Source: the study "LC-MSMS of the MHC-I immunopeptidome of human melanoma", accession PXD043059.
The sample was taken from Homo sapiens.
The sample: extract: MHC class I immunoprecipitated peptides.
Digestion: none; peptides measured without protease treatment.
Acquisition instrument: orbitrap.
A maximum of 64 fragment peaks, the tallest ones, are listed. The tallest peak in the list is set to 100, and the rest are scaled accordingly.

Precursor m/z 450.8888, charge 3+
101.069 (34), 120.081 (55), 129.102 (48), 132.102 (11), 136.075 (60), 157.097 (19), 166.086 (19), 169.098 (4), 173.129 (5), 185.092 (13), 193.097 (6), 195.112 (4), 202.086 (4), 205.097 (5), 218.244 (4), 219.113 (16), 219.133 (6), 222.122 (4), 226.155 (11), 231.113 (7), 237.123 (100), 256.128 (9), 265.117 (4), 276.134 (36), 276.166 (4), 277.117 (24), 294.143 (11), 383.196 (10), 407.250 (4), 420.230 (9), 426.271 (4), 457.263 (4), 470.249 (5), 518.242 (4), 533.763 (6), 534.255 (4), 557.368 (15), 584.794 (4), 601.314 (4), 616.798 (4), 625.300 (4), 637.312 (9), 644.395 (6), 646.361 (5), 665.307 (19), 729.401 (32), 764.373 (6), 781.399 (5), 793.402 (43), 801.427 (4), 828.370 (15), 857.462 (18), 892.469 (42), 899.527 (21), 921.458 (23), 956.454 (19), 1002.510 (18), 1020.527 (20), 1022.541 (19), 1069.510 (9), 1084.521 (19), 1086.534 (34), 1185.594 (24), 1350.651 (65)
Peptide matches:
- TYM[Oxidation]DRVFKQF: high
PTMs: oxidation on M3 | Precursor mass error: +0.6 ppm | Explained intensity: 47% | Bond coverage: 5 of 9 | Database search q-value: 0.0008 | Taxon: Homo sapiens | Observed mass: 1349.645 Da | Order taken from the database: D4-K8
What each peak is:
101.069 34 imm Q
120.081 55 imm F
129.102 48 unknown
132.102 11 unknown
136.075 60 imm Y
157.097 19 unknown
166.086 19 y1
169.098 4 unknown
173.129 5 unknown
185.092 13 unknown
193.097 6 unknown
195.112 4 unknown
202.086 4 unknown
205.097 5 unknown
218.244 4 unknown
219.113 16 unknown
219.133 6 unknown
222.122 4 unknown
226.155 11 unknown
231.113 7 unknown
237.123 100 a2
256.128 9 unknown
265.117 4 b2
276.134 36 y2-H2O
276.166 4 unknown
277.117 24 y2-NH3
294.143 11 y2
383.196 10 unknown
407.250 4 unknown
420.230 9 unknown
426.271 4 unknown
457.263 4 unknown
470.249 5 y7²⁺
518.242 4 unknown
533.763 6 unknown
534.255 4 unknown
557.368 15 unknown
584.794 4 unknown
601.314 4 unknown
616.798 4 y9-NH3²⁺
625.300 4 y9²⁺
637.312 9 unknown
644.395 6 unknown
646.361 5 unknown
665.307 19 unknown
729.401 32 unknown
764.373 6 unknown
781.399 5 unknown
793.402 43 unknown
801.427 4 unknown
828.370 15 unknown
857.462 18 unknown
892.469 42 unknown
899.527 21 unknown
921.458 23 unknown
956.454 19 unknown
1002.510 18 unknown
1020.527 20 unknown
1022.541 19 y8-CH4SO
1069.510 9 y8-NH3
1084.521 19 unknown
1086.534 34 y8
1185.594 24 y9-CH4SO
1350.651 65 precursor